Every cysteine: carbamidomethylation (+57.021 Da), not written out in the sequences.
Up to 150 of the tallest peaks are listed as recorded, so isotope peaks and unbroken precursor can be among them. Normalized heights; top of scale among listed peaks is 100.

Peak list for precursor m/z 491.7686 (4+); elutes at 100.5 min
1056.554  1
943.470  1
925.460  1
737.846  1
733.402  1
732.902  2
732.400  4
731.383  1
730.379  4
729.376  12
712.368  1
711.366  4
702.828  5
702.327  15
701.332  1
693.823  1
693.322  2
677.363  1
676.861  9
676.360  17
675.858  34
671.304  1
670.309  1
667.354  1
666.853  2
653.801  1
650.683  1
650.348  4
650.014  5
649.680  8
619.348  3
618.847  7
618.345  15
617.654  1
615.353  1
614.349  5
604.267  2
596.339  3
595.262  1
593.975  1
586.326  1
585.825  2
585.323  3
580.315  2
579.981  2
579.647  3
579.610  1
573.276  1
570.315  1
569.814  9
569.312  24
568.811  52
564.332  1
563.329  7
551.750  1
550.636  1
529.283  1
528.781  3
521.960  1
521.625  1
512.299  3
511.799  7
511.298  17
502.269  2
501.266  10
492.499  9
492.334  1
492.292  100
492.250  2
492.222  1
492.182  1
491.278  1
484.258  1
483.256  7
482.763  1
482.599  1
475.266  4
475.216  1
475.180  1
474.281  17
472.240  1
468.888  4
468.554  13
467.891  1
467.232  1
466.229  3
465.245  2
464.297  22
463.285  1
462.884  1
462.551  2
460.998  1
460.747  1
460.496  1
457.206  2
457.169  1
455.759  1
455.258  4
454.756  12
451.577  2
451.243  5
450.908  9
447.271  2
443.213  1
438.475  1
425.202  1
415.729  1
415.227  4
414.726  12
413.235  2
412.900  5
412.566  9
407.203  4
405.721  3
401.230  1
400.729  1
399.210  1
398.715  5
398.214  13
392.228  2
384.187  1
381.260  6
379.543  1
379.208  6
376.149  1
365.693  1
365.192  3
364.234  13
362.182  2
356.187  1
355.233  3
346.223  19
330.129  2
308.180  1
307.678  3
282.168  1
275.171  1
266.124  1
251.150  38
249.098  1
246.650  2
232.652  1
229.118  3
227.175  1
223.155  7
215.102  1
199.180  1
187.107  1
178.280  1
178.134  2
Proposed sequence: QVSSVIDVDLLPETHRR
ID confidence: 99%
Modified residues: none; Elemental formula: C84H142N26O28; Monoisotopic mass: 1963.0487 Da; Share of listed intensity explained: 46%; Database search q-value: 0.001; Source protein: Partitioning defective 6 homolog alpha (Pard6a, Q9Z101); Order not fixed by the main ion series: Q1-V2, P12-R17
Fragment annotation: [(187.107, "int(VS)"), (199.180, "int(LL-CO)"), (215.102, "int(DV)"), (227.175, "int(LL)"), (229.118, "int(ID)"), (330.129, "int(DVD)"), (384.187, "b4-H2O"), (398.214, "y6 2+"), (398.715, "y6 2+ M+1"), (412.566, "y10 3+"), (412.900, "y10 3+ M+1"), (413.235, "y10 3+ M+2"), (443.213, "int(IDVD)"), (450.908, "y11 3+"), (451.243, "y11 3+ M+1"), (451.577, "y11 3+ M+2"), (454.756, "y7 2+"), (455.258, "y7 2+ M+1"), (455.759, "y7 2+ M+2"), (483.256, "b5-H2O"), (484.258, "b5-H2O M+1"), (501.266, "b5"), (502.269, "b5 M+1"), (511.298, "y8 2+"), (511.799, "y8 2+ M+1"), (512.299, "y8 2+ M+2"), (521.625, "y13 3+"), (521.960, "y13 3+ M+1"), (550.636, "y14 3+"), (568.811, "y9 2+"), (569.312, "y9 2+ M+1"), (569.814, "y9 2+ M+2"), (570.315, "y9 2+ M+3"), (579.647, "y15 3+"), (579.981, "y15 3+ M+1"), (580.315, "y15 3+ M+2"), (596.339, "b6-H2O"), (614.349, "b6"), (615.353, "b6 M+1"), (618.345, "y10 2+"), (618.847, "y10 2+ M+1"), (619.348, "y10 2+ M+2"), (666.853, "y11-H2O 2+"), (667.354, "y11-H2O 2+ M+1"), (675.858, "y11 2+"), (676.360, "y11 2+ M+1"), (676.861, "y11 2+ M+2"), (677.363, "y11 2+ M+3"), (711.366, "b7-H2O"), (712.368, "b7-H2O M+1"), (729.376, "b7"), (730.379, "b7 M+1"), (731.383, "b7 M+2"), (732.400, "y12 2+"), (732.902, "y12 2+ M+1"), (733.402, "y12 2+ M+2"), (925.460, "b9-H2O"), (943.470, "b9"), (1056.554, "b10")]

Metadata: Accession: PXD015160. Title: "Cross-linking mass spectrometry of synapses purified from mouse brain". Origin (species): Mus musculus. The sample: material: hippocampal synaptosomes; treatment: DSSO cross-linking. Cleaved with trypsin. Fragment spectra were generated by CID and measured on LTQ Orbitrap.